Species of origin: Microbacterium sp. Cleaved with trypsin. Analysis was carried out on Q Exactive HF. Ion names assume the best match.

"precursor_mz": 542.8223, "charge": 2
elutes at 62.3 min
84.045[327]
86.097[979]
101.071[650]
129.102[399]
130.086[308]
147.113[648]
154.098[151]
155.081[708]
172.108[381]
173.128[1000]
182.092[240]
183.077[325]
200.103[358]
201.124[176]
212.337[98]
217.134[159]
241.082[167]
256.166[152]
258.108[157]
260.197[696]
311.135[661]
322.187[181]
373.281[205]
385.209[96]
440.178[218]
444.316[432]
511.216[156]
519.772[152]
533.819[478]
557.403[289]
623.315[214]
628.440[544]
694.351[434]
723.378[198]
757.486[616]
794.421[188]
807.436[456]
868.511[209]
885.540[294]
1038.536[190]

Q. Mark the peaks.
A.
- imm(E-H2O), 84.045
- imm(L/I), 86.097
- a1+, 101.071
- y1-H2O+, 129.102
- y1-NH3+, 130.086
- y1+, 147.113
- a2+, 172.108
- b2-H2O+, 182.092
- b2-NH3+, 183.077
- b2+, 200.103
- ALA internal, 256.166
- QE internal, 258.108
- y2+, 260.197
- b3-NH3+, 311.135
- y3+, 373.281
- EALA internal, 385.209
- b4-NH3+, 440.178
- y4+, 444.316
- b5-NH3+, 511.216
- precursor-H2O++, 533.819
- y5+, 557.403
- b6-H2O+, 623.315
- y6+, 628.440
- b7-H2O+, 694.351
- y7+, 757.486
- b8-H2O+, 807.436
- y8-NH3+, 868.511
- y8+, 885.540

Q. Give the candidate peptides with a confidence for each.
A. QAQEALAILK (very high, 99%)

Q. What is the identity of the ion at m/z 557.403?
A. m/z 557.403 represents y5+, namely the last 5 residues (LAILK), charge 1+.

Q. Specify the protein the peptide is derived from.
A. 50S ribosomal protein L22 (rplV, A0ACD4B4S6, Microbacterium maritypicum), residues 29 to 38.